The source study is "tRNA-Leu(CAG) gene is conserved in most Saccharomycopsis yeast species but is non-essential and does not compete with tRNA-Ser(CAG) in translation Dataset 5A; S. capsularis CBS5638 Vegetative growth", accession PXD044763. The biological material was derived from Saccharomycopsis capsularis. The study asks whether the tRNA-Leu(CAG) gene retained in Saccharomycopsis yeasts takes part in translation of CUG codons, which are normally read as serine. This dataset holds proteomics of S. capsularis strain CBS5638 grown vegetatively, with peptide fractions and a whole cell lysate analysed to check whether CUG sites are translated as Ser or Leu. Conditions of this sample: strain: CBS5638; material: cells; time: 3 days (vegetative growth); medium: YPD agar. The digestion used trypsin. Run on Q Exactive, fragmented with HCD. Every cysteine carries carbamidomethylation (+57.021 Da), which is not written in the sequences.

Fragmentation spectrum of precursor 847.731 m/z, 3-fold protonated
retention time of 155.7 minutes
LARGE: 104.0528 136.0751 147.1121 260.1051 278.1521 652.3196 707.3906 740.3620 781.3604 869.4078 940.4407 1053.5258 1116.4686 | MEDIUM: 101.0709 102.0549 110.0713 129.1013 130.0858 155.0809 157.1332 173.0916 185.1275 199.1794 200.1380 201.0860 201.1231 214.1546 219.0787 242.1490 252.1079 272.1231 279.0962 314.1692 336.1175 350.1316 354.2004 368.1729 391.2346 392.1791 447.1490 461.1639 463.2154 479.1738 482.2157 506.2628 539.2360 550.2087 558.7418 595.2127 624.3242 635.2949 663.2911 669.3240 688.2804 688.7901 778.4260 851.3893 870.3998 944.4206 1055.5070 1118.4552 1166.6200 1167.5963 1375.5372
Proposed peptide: MVHNGIEYGDMQLIAEAYDIMK, very strong
Chemical formula: C111H173N27O35S3 | Bonds covered: 17 of 21 | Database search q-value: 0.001 | From protein: 6-phosphogluconate dehydrogenase, decarboxylating (DASC09_037920, A0AAV5QPG0) | Residues the ladder does not order: M1-H3, G9-D10, M11-Q12
Labelled peaks: imm Q 101.07, imm E 102.05, imm M 104.05, imm H 110.07, y1-H2O 129.10, y1-NH3 130.09, imm Y 136.08, y1 147.11, internal IA-CO 157.13, internal AE-CO 173.09, internal IA 185.13, internal AE 201.09, internal QL-CO 214.15, internal QL 242.15, internal HN 252.11, internal MQ 260.11, internal AEA 272.12, y2 278.15, internal YD 279.10, internal IAE 314.17, internal YGD 336.12, internal EYG 350.13, b3 368.17, y3 391.23, internal YDI 392.18, internal GIEY 463.22, internal EAYD 479.17, b4 482.22, y4 506.26, b5 539.24, b10 2+ 558.74, a6 624.32, b6-NH3 635.29, b6 652.32, y5 669.32, b12 2+ 688.28, y6 740.36, b7 781.36, y7-H2O 851.39, y7 869.41, y8 940.44, b8 944.42, y9 1053.53, b10 1116.47, y10 1166.62